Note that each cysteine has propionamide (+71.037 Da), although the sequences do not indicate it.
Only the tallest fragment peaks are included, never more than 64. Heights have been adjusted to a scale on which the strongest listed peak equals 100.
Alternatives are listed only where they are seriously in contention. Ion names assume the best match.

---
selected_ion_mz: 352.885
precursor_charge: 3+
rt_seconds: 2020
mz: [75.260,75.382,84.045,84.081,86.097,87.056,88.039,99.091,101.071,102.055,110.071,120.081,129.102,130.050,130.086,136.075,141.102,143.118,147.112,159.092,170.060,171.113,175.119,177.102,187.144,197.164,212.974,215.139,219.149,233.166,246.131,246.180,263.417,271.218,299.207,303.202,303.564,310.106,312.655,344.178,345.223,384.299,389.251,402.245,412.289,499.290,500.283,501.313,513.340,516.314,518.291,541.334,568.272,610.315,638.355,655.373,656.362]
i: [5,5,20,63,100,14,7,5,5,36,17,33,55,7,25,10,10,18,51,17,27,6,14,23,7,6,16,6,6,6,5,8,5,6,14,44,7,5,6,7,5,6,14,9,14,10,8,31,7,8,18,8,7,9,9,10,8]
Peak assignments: 147.112 y1 +K | 246.180 y2 +V | 303.202 y3 +G | 516.314 y5 +NV | 299.207 b3 +KIG | 412.289 b4 +L | 541.334 b5 +E | 655.373 b6 +N | 129.102 y1-H2O | 130.086 y1-NH3 | 499.290 y5-NH3 | 141.102 b3-H2O(2+) | 638.355 b6-NH3 | 384.299 a4 | 513.340 a5 | 84.045 E-H2O immonium | 84.081 K-NH3 immonium | 86.097 L/I immonium | 87.056 N immonium | 102.055 E immonium
Sequence: KIGLENVGVK
Match confidence: 99%
Alternatives: nothing close
Modified residues: none | Elemental formula: C47H85N13O14 | Bond coverage: 7 of 9 | Protein match: Thioredoxin reductase 1, cytoplasmic (TXNRD1, O62768) | Residues: 299-308

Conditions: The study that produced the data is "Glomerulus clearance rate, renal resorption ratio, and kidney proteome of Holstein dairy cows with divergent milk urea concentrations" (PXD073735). Sample: Bos taurus. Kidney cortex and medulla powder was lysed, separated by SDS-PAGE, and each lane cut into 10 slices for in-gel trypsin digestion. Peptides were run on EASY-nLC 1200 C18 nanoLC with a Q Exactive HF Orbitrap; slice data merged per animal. The sample: strain: German Holstein; material: kidney cortex and medulla; medium: total mixed ration, 15% crude protein. Protease used: trypsin. The instrument was Q Exactive HF.